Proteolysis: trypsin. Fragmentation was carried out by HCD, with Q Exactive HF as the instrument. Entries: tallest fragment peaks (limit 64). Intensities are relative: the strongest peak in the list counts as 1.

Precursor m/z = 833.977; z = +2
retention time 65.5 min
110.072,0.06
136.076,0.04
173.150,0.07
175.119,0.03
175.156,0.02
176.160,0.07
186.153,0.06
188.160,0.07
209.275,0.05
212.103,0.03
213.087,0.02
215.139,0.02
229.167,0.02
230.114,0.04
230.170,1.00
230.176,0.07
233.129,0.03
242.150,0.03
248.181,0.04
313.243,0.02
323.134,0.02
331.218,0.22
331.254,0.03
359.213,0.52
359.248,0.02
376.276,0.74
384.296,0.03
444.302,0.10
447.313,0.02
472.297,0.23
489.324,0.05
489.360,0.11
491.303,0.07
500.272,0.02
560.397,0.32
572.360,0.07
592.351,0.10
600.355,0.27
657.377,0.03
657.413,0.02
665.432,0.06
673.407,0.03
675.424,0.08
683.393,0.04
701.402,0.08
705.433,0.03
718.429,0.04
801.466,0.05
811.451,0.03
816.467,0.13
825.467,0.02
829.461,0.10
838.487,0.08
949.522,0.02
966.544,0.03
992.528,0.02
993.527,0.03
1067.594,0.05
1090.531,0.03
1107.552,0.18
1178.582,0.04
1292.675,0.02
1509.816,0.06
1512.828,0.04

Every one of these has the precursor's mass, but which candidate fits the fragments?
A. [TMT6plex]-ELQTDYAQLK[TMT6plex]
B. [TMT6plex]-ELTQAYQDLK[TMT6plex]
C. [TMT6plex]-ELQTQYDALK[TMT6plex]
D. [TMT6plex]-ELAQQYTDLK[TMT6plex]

The peptide is [TMT6plex]-ELQTQYDALK[TMT6plex] (C). b and y ions matched: 9 for A, 7 for B, 15 for C and 6 for D.

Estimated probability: 99%
Peak assignments: 376.276 = y1, 489.360 = y2, 560.397 = y3, 675.424 = y4, 838.487 = y5, 966.544 = y6, 1067.594 = y7, 359.213 = b1, 472.297 = b2, 600.355 = b3, 701.402 = b4, 829.461 = b5, 992.528 = b6, 1107.552 = b7, 1178.582 = b8, 359.248 = y1-17, 657.413 = y4-18, 949.522 = y6-17, 683.393 = b4-18, 811.451 = b5-18, 1090.531 = b7-17, 331.218 = a1, 444.302 = a2, 572.360 = a3, 673.407 = a4, 801.466 = a5, 825.467 = precursor-17^2, 212.103 = internal-QT-18, 230.114 = internal-QT, 242.150 = internal-LQ, 136.076 = imm. Y, 230.170 = cleaved tag, 993.527 = b6 isotope